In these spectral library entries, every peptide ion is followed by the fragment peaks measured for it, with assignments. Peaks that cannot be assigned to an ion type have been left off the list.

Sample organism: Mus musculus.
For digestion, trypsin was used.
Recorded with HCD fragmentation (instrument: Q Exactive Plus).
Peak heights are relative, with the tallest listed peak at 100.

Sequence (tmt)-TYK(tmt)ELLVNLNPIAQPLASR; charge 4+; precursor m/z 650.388
{175.118, 13} = y1
{183.148, 38} = PI-28 internal
{200.102, 7} = AQ internal
{211.143, 16} = PI internal
{214.118, 7} = VN internal
{228.133, 8} = NL internal
{230.169, 18} = cleaved tag
{282.180, 14} = PIA internal
{315.176, 22} = y3-18
{446.270, 6} = y4
{490.792, 32} = b4^2
{526.296, 9} = y5-17
{543.323, 34} = y5
{547.334, 63} = b5^2
{603.876, 94} = b6^2
{653.410, 57} = b7^2
{671.380, 11} = y6
{710.430, 100} = b8^2
{742.416, 56} = y7
{766.972, 12} = b9^2
{767.473, 20} = b9^2 iso1
{823.993, 29} = b10^2
{855.494, 8} = y8
{952.550, 34} = y9
Confidence in the match: very strong